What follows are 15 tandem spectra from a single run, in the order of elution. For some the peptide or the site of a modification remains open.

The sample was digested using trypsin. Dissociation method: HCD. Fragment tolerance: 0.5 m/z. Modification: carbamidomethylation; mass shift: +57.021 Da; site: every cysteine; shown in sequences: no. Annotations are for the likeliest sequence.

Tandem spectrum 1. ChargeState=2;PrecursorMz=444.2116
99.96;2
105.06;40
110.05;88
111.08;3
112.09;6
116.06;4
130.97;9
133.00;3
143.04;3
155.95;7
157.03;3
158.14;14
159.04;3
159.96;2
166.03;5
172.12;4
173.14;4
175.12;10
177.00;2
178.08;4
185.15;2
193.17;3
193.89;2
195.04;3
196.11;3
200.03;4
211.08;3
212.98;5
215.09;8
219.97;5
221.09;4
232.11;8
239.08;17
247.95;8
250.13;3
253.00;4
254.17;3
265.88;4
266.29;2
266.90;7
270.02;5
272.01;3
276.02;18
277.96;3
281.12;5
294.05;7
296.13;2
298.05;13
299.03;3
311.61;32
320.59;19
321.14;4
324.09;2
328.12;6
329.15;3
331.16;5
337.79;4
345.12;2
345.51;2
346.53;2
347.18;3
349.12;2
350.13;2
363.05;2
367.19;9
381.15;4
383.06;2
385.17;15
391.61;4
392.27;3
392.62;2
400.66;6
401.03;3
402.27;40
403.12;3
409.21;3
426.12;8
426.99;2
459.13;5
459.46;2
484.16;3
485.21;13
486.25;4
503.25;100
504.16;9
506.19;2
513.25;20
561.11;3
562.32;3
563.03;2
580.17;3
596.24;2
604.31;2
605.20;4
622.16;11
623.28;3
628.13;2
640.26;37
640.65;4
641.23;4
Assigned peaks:
175.12  y1 +R
232.11  y2 +G
345.12  y3 +L
402.27  y4 +G
503.25  y5 +T
640.26  y6 +H
320.59  y6 2+
247.95  b2 +SC
385.17  b3 +H
158.14  y1-NH3
215.09  y2-NH3
485.21  y5-H2O
367.19  b3-H2O
110.05  imm. H
403.12  y4 isotope
504.16  y5 isotope
Peptide: SCHTGLGR, probability 75% or SCHTAVGR, probability 10%
The evidence is split between these peptides.

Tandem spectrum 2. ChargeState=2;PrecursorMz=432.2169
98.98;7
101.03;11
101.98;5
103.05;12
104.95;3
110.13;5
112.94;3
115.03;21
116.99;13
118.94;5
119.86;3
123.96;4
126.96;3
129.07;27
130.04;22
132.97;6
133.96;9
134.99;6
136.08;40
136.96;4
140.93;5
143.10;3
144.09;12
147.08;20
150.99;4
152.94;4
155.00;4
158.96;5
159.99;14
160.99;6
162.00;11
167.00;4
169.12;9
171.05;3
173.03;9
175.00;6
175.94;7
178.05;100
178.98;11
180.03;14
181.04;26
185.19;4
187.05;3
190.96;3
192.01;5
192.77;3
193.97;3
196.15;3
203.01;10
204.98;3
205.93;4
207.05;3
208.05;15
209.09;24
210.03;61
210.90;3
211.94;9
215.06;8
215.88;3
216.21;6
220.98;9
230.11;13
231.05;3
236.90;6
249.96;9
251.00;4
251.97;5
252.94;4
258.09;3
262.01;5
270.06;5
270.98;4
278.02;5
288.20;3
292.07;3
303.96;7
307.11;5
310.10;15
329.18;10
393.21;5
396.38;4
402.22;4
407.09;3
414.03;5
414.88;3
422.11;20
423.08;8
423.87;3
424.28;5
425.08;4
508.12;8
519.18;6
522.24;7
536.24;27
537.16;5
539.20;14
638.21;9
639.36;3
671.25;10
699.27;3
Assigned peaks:
147.08  y1 +K
310.10  y2 +Y
539.20  y4 +DN
638.21  y5 +V
129.07  y1-H2O
208.05  b2-H2O
209.09  b2-NH3
307.11  b3-H2O
422.11  b4-H2O
536.24  b5-H2O
699.27  b6-H2O
101.03  a1
136.08  imm. Y
639.36  y5 isotope
Peptide: QPVDNYK, probability 95%

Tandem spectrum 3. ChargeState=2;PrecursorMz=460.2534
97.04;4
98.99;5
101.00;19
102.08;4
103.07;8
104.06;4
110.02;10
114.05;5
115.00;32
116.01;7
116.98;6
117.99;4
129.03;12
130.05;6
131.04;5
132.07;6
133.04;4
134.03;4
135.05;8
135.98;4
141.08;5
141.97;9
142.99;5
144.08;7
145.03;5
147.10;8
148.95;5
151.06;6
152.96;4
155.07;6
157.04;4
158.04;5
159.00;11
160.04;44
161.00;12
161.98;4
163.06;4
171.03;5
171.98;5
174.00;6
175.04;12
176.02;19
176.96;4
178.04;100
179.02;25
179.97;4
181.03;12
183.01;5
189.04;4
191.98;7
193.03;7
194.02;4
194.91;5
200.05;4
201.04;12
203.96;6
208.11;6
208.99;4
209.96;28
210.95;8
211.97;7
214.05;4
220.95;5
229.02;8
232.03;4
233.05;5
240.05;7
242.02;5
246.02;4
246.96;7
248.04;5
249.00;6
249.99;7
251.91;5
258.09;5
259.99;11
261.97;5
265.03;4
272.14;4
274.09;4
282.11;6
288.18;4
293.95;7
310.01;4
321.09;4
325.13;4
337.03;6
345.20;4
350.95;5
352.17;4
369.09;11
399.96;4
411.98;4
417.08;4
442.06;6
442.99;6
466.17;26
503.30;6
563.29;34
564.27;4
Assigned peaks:
175.04  y1 +R
272.14  y2 +P
369.09  y3 +P
466.17  y4 +P
563.29  y5 +P
229.02  b2 +VE
201.04  a2
564.27  y5 isotope
Peptide: VEQPPPPR, probability 90%

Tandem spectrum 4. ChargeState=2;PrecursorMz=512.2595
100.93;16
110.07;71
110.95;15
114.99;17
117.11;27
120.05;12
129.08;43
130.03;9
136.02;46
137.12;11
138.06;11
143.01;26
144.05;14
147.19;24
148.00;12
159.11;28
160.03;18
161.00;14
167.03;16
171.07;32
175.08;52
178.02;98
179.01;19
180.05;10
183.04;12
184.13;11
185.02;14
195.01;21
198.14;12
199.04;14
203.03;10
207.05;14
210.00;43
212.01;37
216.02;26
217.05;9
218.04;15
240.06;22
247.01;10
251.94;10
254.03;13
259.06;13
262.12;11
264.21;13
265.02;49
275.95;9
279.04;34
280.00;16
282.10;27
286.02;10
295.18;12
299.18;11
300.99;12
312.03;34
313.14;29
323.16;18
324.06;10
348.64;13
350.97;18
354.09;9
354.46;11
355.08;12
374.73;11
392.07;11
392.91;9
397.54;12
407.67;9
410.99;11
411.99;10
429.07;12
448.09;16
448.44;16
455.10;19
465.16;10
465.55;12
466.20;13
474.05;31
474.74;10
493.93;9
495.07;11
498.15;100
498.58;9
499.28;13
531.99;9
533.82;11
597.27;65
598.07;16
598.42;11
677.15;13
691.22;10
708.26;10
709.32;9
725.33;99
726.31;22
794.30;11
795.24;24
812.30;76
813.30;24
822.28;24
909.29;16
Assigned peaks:
175.08  y1 +R
312.03  y2 +H
498.15  y3 +W
597.27  y4 +V
725.33  y5 +Q
812.30  y6 +S
212.01  b2 +NP
708.26  y5-NH3
794.30  y6-H2O
195.01  b2-NH3
282.10  b3-NH3
299.18  b3 or y4 2+
110.07  imm. H
159.11  imm. W
598.07  y4 isotope
726.31  y5 isotope
813.30  y6 isotope
Peptide: NPSQVWHR, probability 99%

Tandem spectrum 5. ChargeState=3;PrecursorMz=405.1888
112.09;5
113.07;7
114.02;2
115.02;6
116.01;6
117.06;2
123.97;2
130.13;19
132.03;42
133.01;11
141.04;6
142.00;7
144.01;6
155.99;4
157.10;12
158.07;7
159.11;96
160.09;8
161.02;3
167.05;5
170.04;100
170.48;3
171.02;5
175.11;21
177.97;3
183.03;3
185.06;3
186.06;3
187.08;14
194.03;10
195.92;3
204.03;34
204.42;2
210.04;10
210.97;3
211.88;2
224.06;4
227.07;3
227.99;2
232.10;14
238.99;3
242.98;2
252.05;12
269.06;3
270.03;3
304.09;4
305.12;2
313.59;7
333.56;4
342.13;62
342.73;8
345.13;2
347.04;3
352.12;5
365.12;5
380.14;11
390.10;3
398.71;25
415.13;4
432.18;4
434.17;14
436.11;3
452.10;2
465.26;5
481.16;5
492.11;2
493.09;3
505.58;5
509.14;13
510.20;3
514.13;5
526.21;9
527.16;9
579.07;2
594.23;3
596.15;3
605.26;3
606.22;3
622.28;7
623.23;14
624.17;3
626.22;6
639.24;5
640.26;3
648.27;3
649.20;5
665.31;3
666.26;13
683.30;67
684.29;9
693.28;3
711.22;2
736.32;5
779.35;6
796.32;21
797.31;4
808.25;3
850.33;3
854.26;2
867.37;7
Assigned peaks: none
Peptide: none found

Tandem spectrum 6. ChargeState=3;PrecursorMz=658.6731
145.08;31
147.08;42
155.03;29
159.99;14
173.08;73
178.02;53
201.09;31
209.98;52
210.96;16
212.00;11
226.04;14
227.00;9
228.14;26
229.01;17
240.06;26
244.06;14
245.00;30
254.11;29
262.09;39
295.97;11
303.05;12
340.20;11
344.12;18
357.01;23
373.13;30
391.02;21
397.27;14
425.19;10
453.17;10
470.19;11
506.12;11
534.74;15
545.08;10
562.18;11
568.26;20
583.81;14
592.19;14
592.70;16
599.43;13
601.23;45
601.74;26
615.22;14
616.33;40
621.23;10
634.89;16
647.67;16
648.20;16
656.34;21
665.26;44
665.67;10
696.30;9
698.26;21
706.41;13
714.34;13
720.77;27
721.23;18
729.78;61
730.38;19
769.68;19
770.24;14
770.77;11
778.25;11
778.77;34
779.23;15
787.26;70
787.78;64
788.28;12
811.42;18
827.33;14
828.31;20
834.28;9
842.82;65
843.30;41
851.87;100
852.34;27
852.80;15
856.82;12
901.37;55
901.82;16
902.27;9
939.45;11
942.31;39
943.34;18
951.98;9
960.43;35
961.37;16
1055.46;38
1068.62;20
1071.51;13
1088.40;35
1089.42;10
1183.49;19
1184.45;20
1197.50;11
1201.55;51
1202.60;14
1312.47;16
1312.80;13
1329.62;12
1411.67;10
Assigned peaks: none
Peptide: unassigned

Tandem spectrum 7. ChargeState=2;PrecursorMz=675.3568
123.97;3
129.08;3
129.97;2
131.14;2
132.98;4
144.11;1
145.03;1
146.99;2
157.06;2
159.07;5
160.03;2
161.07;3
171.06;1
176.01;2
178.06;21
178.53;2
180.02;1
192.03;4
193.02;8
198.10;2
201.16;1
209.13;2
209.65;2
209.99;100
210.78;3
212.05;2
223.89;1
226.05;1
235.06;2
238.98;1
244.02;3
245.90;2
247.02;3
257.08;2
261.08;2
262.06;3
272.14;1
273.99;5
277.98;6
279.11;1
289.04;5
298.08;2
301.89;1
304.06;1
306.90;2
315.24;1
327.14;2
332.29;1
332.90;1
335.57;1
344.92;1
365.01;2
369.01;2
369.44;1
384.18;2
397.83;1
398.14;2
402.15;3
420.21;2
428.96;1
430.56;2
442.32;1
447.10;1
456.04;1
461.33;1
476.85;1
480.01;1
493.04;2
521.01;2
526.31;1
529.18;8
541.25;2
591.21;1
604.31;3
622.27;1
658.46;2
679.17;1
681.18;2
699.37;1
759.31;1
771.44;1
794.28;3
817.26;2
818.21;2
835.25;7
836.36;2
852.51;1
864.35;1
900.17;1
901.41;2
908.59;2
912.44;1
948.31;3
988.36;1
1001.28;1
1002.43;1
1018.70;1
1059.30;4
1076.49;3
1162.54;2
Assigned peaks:
146.99  y1 +K
244.02  y2 +P
398.14  y8 2+
1076.49  y11 +APL
273.99  b3 +TDG
794.28  b9
129.08  y1-H2O
245.90  a3
Peptide: TDGAPLAAPNPTPK, probability 50% or anything else, probability 50%

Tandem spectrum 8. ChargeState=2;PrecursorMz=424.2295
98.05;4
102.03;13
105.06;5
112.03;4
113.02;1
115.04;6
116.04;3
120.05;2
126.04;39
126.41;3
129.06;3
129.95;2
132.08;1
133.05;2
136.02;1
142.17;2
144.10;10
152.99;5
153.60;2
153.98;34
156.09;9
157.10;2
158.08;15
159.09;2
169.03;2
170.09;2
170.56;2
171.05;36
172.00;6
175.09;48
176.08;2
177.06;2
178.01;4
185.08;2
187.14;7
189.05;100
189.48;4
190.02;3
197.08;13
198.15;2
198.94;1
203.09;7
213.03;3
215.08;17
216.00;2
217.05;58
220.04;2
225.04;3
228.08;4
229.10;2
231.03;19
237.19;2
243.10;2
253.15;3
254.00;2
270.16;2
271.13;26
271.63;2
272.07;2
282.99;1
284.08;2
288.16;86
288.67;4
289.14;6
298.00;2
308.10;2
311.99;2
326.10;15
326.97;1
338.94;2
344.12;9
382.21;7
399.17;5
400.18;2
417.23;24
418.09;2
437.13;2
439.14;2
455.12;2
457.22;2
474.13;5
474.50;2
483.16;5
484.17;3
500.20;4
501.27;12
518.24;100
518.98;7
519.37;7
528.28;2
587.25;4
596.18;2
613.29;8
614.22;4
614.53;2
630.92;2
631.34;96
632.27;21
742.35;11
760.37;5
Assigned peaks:
175.09  y1 +R
288.16  y2 +L
417.23  y3 +E
518.24  y4 +T
631.34  y5 +I
760.37  y6 +E
217.05  b2 +SE
158.08  y1-NH3
270.16  y2-H2O
271.13  y2-NH3
399.17  y3-H2O
500.20  y4-H2O
501.27  y4-NH3
613.29  y5-H2O
742.35  y6-H2O
189.05  a2
418.09  y3 isotope
632.27  y5 isotope
Peptide: SEITELR, probability 98%

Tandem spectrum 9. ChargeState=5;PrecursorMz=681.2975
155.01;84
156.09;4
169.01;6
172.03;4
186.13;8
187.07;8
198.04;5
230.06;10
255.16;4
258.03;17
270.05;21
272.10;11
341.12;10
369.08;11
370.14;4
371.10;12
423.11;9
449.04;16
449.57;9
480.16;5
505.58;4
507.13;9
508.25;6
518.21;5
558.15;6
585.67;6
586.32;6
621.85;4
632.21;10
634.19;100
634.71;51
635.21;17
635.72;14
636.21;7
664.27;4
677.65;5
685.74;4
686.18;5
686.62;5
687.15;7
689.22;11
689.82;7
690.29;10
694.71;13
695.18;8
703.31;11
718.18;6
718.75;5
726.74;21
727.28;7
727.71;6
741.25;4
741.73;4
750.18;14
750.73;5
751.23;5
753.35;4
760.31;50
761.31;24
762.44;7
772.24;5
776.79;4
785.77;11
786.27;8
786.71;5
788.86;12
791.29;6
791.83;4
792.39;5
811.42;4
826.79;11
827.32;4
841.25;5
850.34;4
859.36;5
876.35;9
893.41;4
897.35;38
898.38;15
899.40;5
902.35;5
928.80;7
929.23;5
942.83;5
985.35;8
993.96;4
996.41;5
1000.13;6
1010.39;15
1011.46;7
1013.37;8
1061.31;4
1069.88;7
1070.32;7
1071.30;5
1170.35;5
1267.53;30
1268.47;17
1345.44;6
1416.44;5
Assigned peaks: none
Peptide: unassigned

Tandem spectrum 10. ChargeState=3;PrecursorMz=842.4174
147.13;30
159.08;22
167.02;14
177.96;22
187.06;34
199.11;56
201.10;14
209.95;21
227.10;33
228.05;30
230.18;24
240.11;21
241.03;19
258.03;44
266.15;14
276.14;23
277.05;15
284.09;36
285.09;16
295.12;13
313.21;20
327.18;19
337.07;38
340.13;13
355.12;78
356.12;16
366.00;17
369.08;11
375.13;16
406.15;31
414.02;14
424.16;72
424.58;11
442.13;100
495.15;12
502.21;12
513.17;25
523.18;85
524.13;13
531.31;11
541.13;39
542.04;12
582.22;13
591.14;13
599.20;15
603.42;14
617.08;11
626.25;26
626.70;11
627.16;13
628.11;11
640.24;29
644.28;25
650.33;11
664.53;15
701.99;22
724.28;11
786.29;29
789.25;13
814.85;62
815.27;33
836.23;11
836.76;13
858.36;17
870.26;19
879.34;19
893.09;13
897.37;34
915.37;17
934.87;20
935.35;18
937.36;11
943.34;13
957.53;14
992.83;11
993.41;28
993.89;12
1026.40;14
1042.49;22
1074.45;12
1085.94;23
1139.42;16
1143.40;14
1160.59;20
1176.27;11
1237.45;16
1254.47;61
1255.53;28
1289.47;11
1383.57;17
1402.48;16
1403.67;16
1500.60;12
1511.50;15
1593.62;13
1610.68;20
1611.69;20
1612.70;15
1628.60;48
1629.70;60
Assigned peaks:
147.13  y1 +K
1160.59  y11
786.29  y16 2+
1628.60  y17 +G
814.85  y17 2+
187.06  b2 +DA
258.03  b3 +A
541.13  b6 +VSP
897.37  b10
599.20  b14 2+
502.21  y4-NH3
240.11  b3-H2O
523.18  b6-H2O
159.08  a2
879.34  b10-H2O or y19 2+
935.35  b22 2+ or y20 2+
993.41  b12-H2O or y21 2+
524.13  b6-H2O isotope
542.04  b6 isotope
1629.70  y17 isotope
Peptide: DAAVSPDLGAGGDAPAPAPAPAHTRDK, probability 90%

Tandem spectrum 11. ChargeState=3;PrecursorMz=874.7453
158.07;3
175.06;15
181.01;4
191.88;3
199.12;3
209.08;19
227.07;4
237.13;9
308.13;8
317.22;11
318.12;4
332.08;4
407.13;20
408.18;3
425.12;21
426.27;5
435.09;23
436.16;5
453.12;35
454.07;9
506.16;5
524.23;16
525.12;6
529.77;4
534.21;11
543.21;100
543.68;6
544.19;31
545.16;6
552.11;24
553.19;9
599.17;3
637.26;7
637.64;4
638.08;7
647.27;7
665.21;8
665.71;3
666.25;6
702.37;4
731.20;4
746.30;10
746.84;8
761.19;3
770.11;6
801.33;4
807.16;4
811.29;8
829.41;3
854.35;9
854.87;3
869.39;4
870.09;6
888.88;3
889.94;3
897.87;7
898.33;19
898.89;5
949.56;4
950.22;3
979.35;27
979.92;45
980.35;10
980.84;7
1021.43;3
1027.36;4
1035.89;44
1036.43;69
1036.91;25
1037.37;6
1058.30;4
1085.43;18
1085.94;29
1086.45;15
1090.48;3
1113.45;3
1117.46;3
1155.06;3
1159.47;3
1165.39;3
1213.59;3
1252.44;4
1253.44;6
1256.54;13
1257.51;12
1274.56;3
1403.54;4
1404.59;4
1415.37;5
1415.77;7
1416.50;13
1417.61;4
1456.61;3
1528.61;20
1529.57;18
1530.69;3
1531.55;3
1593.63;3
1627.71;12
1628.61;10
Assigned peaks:
175.06  y1 +R
317.22  y3 +AA
543.21  y5 +PE
746.30  y13 2+
854.35  y15 2+ +SE
897.87  y16 2+ +S
979.92  y17 2+ +Y
1036.43  y18 2+ +L
1085.94  y19 2+ +V
453.12  b4
552.11  b5 +V
665.21  b6 +L
158.07  y1-NH3
1159.47  y10-NH3
1256.54  y11-NH3
435.09  b4-H2O
534.21  b5-H2O
1113.45  b10-H2O
524.23  a5
425.12  a4 or y11 3+
436.16  b4-H2O isotope
454.07  b4 isotope
553.19  b5 isotope
1257.51  y11-NH3 isotope
Peptide: EDAHVLYSSEAFPTNFRDPEAAR, probability 99%

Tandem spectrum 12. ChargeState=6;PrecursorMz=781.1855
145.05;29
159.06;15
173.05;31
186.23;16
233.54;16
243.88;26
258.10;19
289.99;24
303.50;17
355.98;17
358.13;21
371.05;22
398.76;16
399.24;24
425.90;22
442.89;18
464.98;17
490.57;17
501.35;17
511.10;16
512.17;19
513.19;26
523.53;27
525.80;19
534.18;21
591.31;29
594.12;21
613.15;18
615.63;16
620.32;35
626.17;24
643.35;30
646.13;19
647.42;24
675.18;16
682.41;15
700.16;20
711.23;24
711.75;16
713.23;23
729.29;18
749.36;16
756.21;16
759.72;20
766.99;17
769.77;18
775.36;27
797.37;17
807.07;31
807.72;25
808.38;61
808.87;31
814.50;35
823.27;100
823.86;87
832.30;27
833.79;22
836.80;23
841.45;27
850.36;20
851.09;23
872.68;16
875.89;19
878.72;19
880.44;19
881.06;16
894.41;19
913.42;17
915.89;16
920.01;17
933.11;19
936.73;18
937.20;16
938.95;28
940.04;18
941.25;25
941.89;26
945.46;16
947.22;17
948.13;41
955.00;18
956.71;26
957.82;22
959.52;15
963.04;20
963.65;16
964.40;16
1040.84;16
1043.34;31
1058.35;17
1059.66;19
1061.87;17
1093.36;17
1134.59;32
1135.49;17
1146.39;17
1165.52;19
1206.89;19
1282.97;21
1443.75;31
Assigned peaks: none
Peptide: no confident match

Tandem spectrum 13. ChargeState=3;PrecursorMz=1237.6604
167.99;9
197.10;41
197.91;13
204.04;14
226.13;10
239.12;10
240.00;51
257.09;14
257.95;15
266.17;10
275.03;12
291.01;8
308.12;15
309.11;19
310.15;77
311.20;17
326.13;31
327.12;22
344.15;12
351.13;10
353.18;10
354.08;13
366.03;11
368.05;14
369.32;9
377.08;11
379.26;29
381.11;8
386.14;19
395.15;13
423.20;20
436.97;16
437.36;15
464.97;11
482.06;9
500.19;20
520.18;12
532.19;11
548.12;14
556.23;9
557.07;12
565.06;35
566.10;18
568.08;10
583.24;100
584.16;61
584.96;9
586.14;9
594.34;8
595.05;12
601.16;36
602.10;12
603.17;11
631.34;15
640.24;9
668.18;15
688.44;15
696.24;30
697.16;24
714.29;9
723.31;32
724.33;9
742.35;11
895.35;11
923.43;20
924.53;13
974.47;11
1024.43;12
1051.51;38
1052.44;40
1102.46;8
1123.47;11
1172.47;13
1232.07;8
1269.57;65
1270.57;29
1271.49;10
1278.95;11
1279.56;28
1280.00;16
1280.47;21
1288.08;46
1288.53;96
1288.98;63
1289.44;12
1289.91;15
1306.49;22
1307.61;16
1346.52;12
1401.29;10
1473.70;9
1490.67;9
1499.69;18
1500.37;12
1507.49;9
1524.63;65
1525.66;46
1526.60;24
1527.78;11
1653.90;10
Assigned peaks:
631.34  y5
974.47  y8 +NTQ
1172.47  y10 +PT
1269.57  y11 +P
1524.63  y14 +PAS
1288.53  y24 2+
1401.29  y26 2+ +IL
1499.69  y28 2+ +PV
257.95  b2 +[Acetyl]-SQ
386.14  b3 +Q
500.19  b4 +N
601.16  b5 +T
714.29  b6 +L
742.35  y6-NH3
240.00  b2-H2O
368.05  b3-H2O
482.06  b4-H2O
583.24  b5-H2O
696.24  b6-H2O
602.10  b5 isotope
1270.57  y11 isotope
1525.66  y14 isotope
Peptide: [Acetyl]-SQQNTLPVILPPALSQESLKPASPPTNTQQEQVK, probability 90%

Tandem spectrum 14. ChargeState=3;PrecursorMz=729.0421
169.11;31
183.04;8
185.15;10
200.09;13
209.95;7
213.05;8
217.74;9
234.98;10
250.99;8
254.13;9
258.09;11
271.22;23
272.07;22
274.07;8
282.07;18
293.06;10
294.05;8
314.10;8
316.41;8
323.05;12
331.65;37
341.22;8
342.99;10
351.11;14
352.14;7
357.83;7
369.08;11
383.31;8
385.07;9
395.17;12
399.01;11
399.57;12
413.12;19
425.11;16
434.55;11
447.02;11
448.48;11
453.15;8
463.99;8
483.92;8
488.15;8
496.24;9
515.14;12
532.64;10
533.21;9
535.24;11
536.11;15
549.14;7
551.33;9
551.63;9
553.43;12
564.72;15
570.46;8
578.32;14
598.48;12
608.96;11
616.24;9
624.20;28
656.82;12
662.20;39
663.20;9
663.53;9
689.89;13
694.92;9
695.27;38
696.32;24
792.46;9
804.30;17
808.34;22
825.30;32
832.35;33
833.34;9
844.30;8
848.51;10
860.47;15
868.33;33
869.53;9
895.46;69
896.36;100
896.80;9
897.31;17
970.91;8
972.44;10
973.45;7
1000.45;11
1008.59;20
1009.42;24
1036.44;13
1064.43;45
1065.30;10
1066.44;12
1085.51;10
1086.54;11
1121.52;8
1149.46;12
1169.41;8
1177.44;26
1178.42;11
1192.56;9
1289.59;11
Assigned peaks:
425.11  y3 +YDK
213.05  y3 2+
624.20  y5 +AQ
695.27  y6 +A
808.34  y7 +L
895.46  y8 +S
1008.59  y9 +L
1121.52  y10 +I
1192.56  y11 +A
1289.59  y12 +P
515.14  b4
258.09  b4 2+
662.20  b5 +M[Oxidation]
331.65  b5 2+
825.30  b6 +Y
413.12  b6 2+
896.36  b7 +A
1064.43  b9 +PA
532.64  b9 2+
1177.44  b10 +I
351.11  b3-NH3
868.33  a7
663.20  b5 isotope
1065.30  b9 isotope
1178.42  b10 isotope
Peptide: RNPFM[Oxidation]YAPAILSLAAQYDK, probability 99%

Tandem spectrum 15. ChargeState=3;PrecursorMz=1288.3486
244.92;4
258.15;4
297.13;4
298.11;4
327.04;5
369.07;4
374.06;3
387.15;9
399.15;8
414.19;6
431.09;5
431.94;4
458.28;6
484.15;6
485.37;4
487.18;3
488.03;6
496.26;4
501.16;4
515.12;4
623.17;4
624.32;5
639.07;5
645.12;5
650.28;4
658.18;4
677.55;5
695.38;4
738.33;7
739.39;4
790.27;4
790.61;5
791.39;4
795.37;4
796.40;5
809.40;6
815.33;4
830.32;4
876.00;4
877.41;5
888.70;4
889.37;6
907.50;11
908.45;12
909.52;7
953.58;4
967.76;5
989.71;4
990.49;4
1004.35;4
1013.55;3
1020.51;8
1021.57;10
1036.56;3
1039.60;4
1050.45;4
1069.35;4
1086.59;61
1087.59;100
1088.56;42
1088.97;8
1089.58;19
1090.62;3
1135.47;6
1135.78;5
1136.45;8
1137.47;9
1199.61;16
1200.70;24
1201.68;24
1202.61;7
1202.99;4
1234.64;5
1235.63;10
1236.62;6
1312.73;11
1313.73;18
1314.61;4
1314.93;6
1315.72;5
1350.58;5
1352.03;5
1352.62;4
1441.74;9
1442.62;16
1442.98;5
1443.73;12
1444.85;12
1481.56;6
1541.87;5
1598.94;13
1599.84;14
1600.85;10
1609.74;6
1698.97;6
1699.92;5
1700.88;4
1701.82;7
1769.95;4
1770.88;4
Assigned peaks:
387.15  y3 +IVR
1086.59  y10
1199.61  y11 +I
1312.73  y12 +I
1441.74  y13 +E
1698.97  y16 +TGV
1769.95  y17 +A
414.19  b4
650.28  b6 +VH
907.50  b9 +SAV
1020.51  b10 +L
1135.47  b11 +D
1234.64  b12 +V
297.13  b3-H2O
496.26  b5-NH3
889.37  b9-H2O
1699.92  y16 isotope
1770.88  y17 isotope
Peptide: VSQVVHSAVLDVDEEGTEGAAATGVEIIPLSSLTTIVR, probability 90%